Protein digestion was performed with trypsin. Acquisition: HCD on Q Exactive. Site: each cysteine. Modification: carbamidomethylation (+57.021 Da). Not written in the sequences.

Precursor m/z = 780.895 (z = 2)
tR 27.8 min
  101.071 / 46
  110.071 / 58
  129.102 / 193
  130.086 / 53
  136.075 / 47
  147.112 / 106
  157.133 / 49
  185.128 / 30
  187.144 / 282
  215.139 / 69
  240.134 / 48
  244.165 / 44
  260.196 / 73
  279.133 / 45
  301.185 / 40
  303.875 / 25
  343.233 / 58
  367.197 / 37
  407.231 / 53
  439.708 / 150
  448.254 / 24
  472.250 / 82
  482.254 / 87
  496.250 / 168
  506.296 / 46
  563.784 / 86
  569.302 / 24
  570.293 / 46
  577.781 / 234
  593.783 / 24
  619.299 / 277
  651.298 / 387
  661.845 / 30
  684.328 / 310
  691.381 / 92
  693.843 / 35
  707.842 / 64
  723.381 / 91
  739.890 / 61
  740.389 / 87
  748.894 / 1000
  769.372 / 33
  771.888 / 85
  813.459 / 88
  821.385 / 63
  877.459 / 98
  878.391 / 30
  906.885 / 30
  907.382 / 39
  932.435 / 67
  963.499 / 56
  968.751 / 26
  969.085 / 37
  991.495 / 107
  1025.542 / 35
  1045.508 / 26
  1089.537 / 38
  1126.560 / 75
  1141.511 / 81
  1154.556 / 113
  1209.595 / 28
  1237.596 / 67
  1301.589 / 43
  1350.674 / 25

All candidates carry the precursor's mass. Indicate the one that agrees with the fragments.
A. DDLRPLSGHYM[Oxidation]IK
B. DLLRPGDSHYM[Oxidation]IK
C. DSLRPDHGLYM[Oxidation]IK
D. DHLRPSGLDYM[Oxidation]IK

The answer is DSLRPDHGLYM[Oxidation]IK, option C.

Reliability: 0.99
Explained peaks: y1 147.112, y2 260.196, y3 407.231, y4 570.293, y7 877.459, y9 1089.537, y12++ 723.381, b4 472.250, b5 569.302, b6 684.328, b7 821.385, b8++ 439.708, b9 991.495, b9++ 496.250, b10 1154.556, b10++ 577.781, b11 1301.589, b11++ 651.298, b12++ 707.842, y1-H2O 129.102, y1-NH3 130.086, y3-CH4SO 343.233, y4-CH4SO 506.296, y7-CH4SO 813.459, y9-CH4SO 1025.542, y12-CH4SO++ 691.381, b11-CH4SO 1237.596, b12-CH4SO 1350.674, a9 963.499, a10 1126.560, prec-CH4SO++ 748.894, prec-H2O++ 771.888, H immonium 110.071, Y immonium 136.075